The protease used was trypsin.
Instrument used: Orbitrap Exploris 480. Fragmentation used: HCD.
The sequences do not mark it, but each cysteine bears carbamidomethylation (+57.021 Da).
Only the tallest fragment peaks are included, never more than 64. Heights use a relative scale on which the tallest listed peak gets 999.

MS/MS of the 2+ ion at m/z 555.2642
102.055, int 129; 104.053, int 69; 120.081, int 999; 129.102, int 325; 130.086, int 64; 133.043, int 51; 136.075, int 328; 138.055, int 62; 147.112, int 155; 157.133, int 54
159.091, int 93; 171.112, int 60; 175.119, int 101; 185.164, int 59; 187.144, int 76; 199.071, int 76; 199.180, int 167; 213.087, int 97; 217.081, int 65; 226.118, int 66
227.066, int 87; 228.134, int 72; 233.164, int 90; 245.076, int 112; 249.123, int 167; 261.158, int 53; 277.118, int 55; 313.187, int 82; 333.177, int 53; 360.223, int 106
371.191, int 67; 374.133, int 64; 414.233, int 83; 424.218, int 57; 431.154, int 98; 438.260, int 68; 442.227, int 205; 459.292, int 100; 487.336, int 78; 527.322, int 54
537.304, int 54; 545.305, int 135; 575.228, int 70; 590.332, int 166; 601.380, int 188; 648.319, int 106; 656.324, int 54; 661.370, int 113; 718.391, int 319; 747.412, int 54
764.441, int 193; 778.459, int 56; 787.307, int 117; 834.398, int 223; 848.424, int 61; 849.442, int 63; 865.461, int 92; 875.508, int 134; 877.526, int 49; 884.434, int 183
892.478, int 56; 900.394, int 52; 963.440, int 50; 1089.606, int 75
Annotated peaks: 147.112 y1 +K, 360.223 y3 +NV, 459.292 y4 +V, 590.332 y5 +M, 661.370 y6 +A, 718.391 y7 +G, 865.461 y8 +F, 245.076 b2 +ED, 129.102 y1-18, 130.086 y1-17, 227.066 b2-18, 374.133 b3-18, 431.154 b4-18, 102.055 a1, 217.081 a2, 313.187 int. VNV, 104.053 imm M, 120.081 imm F
Proposed sequence: EDFGAMVNVK - 0.90
Calculated monoisotopic mass: 1108.5223 Da
Share of listed intensity explained: 42%
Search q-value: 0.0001
From protein: Asparagine--tRNA ligase (asnS, A0A412XYM1)
Observed mass: 1108.514 Da
Stretches of unproven order: E1-D2, N8-V9
Looks chimeric with: FEWTVDGEK/2 at m/z 555.76, with 277.118 b2, 333.177 y3, 648.319 y6, 834.398 y7, 963.440 y8